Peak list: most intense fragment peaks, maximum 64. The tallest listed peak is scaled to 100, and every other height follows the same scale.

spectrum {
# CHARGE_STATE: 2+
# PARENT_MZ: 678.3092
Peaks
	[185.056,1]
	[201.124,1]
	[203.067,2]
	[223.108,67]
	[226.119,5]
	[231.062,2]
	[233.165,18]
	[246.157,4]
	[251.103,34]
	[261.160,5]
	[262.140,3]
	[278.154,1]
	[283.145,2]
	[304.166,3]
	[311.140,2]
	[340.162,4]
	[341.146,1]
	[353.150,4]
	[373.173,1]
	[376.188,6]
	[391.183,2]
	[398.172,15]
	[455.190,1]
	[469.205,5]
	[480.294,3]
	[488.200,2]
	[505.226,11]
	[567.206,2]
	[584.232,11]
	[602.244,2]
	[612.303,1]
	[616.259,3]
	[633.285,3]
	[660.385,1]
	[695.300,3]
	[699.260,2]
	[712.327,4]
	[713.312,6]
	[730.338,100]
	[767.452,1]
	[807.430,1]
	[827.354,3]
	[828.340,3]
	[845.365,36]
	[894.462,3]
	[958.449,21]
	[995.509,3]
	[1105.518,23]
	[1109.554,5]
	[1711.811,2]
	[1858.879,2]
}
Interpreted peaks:
- 262.140: y2 +DK
- 391.183: y3 +E
- 505.226: y4 +N
- 633.285: y5 +Q
- 730.338: y6 +P
- 845.365: y7 +D
- 958.449: y8 +I
- 1105.518: y9 +F
- 251.103: b2 +SY
- 398.172: b3 +F
- 373.173: y3-H2O
- 488.200: y4-NH3
- 616.259: y5-NH3
- 712.327: y6-H2O
- 713.312: y6-NH3
- 827.354: y7-H2O
- 828.340: y7-NH3
- 223.108: a2
- 226.119: internal PQ
- 233.165: internal FI-CO
- 261.160: internal FI
- 283.145: internal YF-CO
- 311.140: internal YF
- 340.162: internal PQN
- 341.146: internal DPQ
- 376.188: internal FID
- 455.190: internal DPQN
- 469.205: internal PQNE
- 584.232: internal PQNED
Candidate: SYFIDPQNEDK
Confidence: confident
Mods: none; Elemental formula: C60H86N14O22

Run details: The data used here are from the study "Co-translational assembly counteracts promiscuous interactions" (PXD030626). Species sampled: Saccharomyces cerevisiae. Strep-Tactin affinity pull-down eluates reduced (TCEP), alkylated (IAA), S-trap tryptic digestion, OASIS desalting; nano-LC C18 (50 cm) 90 min gradient, data-dependent HCD on Orbitrap Fusion Lumos. Conditions of this sample: material: affinity pull-down eluate. The digestion used trypsin. The mass spectrometer used for acquisition was Orbitrap Fusion Lumos. Where isotope peaks gave a fragment's charge, it was converted to its singly charged m/z.